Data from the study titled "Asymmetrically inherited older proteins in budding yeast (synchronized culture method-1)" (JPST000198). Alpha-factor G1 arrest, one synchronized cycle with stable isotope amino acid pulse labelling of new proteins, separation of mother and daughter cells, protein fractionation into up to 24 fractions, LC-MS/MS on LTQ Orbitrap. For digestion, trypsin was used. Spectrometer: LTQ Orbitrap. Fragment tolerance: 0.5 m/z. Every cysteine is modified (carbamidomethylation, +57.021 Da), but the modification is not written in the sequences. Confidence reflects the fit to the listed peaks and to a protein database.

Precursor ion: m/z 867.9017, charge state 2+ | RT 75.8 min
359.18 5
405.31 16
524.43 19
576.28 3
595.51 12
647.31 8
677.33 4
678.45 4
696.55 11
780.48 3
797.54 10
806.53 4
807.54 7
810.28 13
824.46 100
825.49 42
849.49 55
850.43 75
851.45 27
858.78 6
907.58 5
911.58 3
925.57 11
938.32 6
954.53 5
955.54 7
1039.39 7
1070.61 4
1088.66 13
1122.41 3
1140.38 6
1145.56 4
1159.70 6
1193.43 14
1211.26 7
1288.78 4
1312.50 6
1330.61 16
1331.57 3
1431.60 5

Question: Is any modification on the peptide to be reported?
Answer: Yes, this peptide carries a heavy SILAC label on R15.

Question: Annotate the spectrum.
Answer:
524.43  y4
595.51  y5
696.55  y6
797.54  y7
925.57  y8
1088.66  y9
1159.70  y10
1288.78  y11
576.28  b5
647.31  b6
810.28  b7
938.32  b8
1039.39  b9
1140.38  b10
780.48  y7-NH3
907.58  y8-H2O
1070.61  y9-H2O
1122.41  b10-H2O
1193.43  b11-H2O

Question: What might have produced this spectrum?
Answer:
1. DAMEEAYQTTALTER[Label:13C(6)] 99%

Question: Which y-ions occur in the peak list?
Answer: y4, y5, y6, y7, y8, y9, y10 and y11.